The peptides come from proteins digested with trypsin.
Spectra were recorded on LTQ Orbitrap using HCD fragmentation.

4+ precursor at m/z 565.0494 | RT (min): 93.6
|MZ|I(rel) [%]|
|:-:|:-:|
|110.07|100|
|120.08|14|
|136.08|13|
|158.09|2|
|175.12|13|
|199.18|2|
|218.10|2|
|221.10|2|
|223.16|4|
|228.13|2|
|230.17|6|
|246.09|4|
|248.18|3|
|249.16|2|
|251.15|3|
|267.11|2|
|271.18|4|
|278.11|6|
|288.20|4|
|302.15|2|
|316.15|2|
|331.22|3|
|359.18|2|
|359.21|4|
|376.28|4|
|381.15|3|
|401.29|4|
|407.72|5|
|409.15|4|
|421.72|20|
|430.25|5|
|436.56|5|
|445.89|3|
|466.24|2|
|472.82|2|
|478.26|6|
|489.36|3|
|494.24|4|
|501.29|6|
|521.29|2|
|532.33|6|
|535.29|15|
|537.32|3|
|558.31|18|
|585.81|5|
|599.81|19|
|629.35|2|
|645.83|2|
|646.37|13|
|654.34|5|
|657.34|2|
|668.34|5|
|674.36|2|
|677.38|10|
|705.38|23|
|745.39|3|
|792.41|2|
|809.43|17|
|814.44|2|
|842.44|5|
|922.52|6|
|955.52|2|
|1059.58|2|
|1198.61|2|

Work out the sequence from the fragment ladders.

The neutral mass is 2256.168 Da for the 4+ precursor at m/z 565.0494.

y series (read from the C-terminus; start 19.018, water plus a proton):
y1 175.12: +156.10 = R
y2 288.20: +113.08 = L/I
y3 401.29: +113.09 = L/I
y4 532.33: +131.04 = M
y5 646.37: +114.04 = N
y6 809.43: +163.06 = Y
y7 922.52: +113.09 = L/I
y8 1059.58: +137.06 = H
The last y ion falls 1197.60 short of MH+, which corresponds to a gap, left open

b series (read from the N-terminus; start 1.007, a proton):
b1 359.21: +358.20 = E with the terminal +229.16
b2 430.25: +71.04 = A
b3 501.29: +71.04 = A
b4 558.31: +57.02 = G
b5 705.38: +147.07 = F
b6 842.44: +137.06 = H
b7 955.52: +113.08 = L/I
b9 1198.61: +243.09 = a gap consistent with D + Q, or E + N, or G + W

Partial sequence: [+229.1629]-EAAGFHL<243.09>HLYNMLLR. Mass does not tell L from I, so L stands for either.

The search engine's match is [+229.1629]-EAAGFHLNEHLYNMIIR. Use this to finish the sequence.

NE weighs 243.086, for the gap of 243.09.
The peptide's calculated mass is 2256.168 Da.

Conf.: confident, 99%
Matched peaks: 175.12 [y1 +R], 288.20 [y2 +I], 401.29 [y3 +I], 532.33 [y4 +M], 646.37 [y5 +N], 809.43 [y6 +Y], 922.52 [y7 +L], 1059.58 [y8 +H], 359.21 [b1 +[+229.1629]-E], 430.25 [b2 +A], 501.29 [b3 +A], 558.31 [b4 +G], 705.38 [b5 +F], 842.44 [b6 +H], 421.72 [b6(2+)], 955.52 [b7 +L], 478.26 [b7(2+)], 535.29 [b8(2+) +N], 1198.61 [b9 +E], 599.81 [b9(2+)], 668.34 [b10(2+) +H], 445.89 [b10(3+)], 158.09 [y1-17], 271.18 [y2-17], 629.35 [y5-17], 792.41 [y6-17], 585.81 [y9-18(2+)], 331.22 [a1], 677.38 [a5], 814.44 [a6], 218.10 [int(NM-28)], 223.16 [int(HL-28)], 228.13 [int(LN)], 246.09 [int(NM)], 251.15 [int(HL)], 267.11 [int(EH)], 278.11 [int(YN)], 359.18 [int(NMI)], 381.15 [int(NEH)], 409.15 [int(YNM)], 494.24 [int(HLNE)], 110.07 [Imm-H], 120.08 [Imm-F], 136.08 [Imm-Y], 230.17 [whole tag]